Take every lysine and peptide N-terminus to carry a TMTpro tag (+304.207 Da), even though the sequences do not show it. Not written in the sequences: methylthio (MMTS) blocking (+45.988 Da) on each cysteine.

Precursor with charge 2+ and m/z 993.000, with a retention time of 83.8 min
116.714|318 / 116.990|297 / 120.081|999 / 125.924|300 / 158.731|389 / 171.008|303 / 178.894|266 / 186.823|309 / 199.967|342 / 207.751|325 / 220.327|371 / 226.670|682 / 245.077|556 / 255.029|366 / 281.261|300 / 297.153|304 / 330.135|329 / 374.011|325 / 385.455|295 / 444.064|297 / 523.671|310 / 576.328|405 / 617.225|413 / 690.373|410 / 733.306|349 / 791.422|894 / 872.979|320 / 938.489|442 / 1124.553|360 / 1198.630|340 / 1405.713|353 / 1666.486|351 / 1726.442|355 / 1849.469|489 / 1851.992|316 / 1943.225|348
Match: GVDNTFADELVELSTA
Chance of being right: 70%
Peak assignments:
imm F 120.081
b3+ 576.328
b4+ 690.373
b5+ 791.422
b6+ 938.489
b8+ 1124.553

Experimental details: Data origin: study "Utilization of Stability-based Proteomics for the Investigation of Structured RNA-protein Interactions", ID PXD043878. The sample is from Homo sapiens. Experimental condition: strain: LNCaP; material: nuclear lysate. The proteins were cleaved with trypsin. Mass spectrometer Orbitrap Exploris 480, fragmentation HCD.